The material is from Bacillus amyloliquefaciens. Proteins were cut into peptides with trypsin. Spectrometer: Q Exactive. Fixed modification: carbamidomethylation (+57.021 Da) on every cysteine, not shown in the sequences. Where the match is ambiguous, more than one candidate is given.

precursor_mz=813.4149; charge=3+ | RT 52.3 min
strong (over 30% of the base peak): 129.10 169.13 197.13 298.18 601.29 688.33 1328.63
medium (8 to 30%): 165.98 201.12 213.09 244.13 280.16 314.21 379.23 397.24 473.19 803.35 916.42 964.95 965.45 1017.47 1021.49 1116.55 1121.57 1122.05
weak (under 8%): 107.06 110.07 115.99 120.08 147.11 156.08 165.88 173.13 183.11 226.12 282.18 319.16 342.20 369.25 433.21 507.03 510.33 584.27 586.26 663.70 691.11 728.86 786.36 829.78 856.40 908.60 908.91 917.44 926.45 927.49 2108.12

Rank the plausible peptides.
PVTVILDEDKPDVTIDSPANGDK [secure, 99%]

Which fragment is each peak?
169.13 = a2; 1328.63 = y13; 197.13 = b2; 129.10 = y1-H2O; 688.33 = y7; 601.29 = y6; 298.18 = b3; 201.12 = int. VT; 803.35 = y8; 965.45 = y18++ M+1; 397.24 = b4; 379.23 = b4-H2O; 1017.47 = y10; 280.16 = b3-H2O; 964.95 = y18++; 314.21 = int. TVI; 1021.49 = y19++; 916.42 = y9; 473.19 = int. LDED; 1116.55 = y11; 213.09 = int. PD; 244.13 = y2-H2O; 1121.57 = y21++; 342.20 = int. ILD; 173.13 = int. VT-CO; 147.11 = y1; 433.21 = y4; 319.16 = y3; 369.25 = a4; 183.11 = int. VT-H2O; 510.33 = b5; 728.86 = y14++; 584.27 = y6-NH3

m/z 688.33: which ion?
That's y7 at m/z 688.33, in other words the last 7 residues (SPANGDK), charge 1+.

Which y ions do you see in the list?
y1, y3, y4, y6, y7, y8, y9, y10, y11, y13, y14, y18, y19 and y21.

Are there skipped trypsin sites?
The peptide contains none.